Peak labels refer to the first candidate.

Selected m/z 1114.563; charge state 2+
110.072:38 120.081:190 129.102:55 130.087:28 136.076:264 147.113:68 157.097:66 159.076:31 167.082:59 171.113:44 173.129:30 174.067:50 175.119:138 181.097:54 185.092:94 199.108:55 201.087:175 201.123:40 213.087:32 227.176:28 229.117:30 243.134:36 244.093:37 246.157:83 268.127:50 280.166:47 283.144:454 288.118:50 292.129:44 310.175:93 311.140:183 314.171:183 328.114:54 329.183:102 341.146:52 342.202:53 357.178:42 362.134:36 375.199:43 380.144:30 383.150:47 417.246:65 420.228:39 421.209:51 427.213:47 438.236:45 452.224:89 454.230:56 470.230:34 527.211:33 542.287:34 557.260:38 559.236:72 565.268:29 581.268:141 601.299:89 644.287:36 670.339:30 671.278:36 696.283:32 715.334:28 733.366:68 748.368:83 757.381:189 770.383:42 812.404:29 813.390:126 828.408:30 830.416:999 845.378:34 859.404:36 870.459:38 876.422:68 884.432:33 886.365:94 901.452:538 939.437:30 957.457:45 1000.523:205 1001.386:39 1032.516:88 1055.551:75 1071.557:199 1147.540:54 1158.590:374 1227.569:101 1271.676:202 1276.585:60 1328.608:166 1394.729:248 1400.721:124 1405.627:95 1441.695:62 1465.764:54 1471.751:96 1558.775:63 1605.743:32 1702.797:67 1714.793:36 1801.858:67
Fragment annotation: 175.119 (y1) | 246.157 (y2) | 375.199 (y3) | 565.268 (y4) | 733.366 (y6) | 830.416 (y7) | 901.452 (y8) | 1000.523 (y9) | 1071.557 (y10) | 1158.590 (y11) | 1271.676 (y12) | 1400.721 (y13) | 1471.751 (y14) | 1558.775 (y15) | 1801.858 (y17) | 201.087 (b2) | 314.171 (b3) | 542.287 (b5) | 670.339 (b6) | 757.381 (b7) | 828.408 (b8) | 957.457 (b9) | 812.404 (y7-H2O) | 813.390 (y7-NH3) | 884.432 (y8-NH3) | 939.437 (b9-H2O) | 159.076 (int SA) | 171.113 (int AV) | 173.129 (int LS-CO) | 201.123 (int LS) | 227.176 (int LL) | 229.117 (int LD) | 243.134 (int EL) | 244.093 (int DQ) | 288.118 (int SAE) | 329.183 (int SAVA) | 342.202 (int LLD) | 357.178 (int LDQ)
Shortlist:
* AELLDQSAELSAVAPPAW(kyn)EAR: 90%
Modified residues: oxidation to kynurenine on W18
Elemental formula: C97H154N26O34
Monoisotopic mass: 2227.1121 Da
Intensity explained: 50%
Bonds covered: 18 of 20
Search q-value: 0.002
Precursor neutral mass: 2227.111 Da
Order not fixed by the main ion series: A1-E2, P16-A17

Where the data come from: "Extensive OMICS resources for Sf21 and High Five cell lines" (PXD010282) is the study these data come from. The study's record names Spodoptera frugiperda and Trichoplusia ni. Experimental condition: strain: Sf21; material: cells; extract: tryptic peptides, high pH reversed-phase prefractionated; method: MaxQuant Andromeda peak list, HCD FTMS. The proteins underwent trypsin digestion. Processing: isotope clusters collapsed and converted to charge 1; other peaks left as measured.